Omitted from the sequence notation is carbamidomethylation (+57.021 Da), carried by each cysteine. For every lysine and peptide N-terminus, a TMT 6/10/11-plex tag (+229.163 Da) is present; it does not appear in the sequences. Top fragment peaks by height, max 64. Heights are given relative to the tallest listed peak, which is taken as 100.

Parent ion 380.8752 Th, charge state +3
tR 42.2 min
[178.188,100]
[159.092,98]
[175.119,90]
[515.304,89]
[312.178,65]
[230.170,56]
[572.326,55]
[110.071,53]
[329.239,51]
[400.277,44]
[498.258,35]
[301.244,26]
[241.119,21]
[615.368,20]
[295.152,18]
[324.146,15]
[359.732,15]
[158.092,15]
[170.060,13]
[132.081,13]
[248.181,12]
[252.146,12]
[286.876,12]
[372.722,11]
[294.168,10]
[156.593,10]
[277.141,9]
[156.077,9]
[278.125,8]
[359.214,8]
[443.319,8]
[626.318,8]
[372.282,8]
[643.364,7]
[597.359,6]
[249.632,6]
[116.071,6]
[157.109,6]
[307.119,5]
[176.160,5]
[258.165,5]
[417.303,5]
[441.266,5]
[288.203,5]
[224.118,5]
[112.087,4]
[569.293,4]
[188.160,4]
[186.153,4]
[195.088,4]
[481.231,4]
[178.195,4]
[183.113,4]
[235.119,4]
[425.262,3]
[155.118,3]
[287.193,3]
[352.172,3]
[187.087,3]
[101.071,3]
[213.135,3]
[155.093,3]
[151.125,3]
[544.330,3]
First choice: VADGAWHR (0.99)
Modified residues: only the fixed ones
Precursor mass error: -0.1 ppm
Bond coverage: 7 of 7
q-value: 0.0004
Organism: Homo sapiens
Precursor neutral mass: 1139.604 Da
Order taken from the database: none
Peak annotations: 159.09 (immonium W), 175.12 (y1), 515.30 (b3), 312.18 (y2), 230.17 (whole tag), 572.33 (b4), 110.07 (immonium H), 329.24 (b1), 400.28 (b2), 498.26 (y3), 301.24 (a1), 241.12 (y3-NH3^2), 615.37 (a5), 295.15 (y2-NH3), 324.15 (internal WH), 158.09 (y1-NH3), 294.17 (y2-H2O), 156.59 (y2^2), 626.32 (y5), 372.28 (a2), 643.36 (b5), 249.63 (y3^2), 157.11 (y1-H2O), 112.09 (immonium R-NH3), 569.29 (y4), 481.23 (y3-NH3), 544.33 (a4)

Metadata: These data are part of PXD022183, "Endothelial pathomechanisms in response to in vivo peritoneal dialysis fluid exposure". The material is from Homo sapiens. Proteins were proteolysed with trypsin. Fragmentation was carried out by HCD, with Q Exactive as the instrument.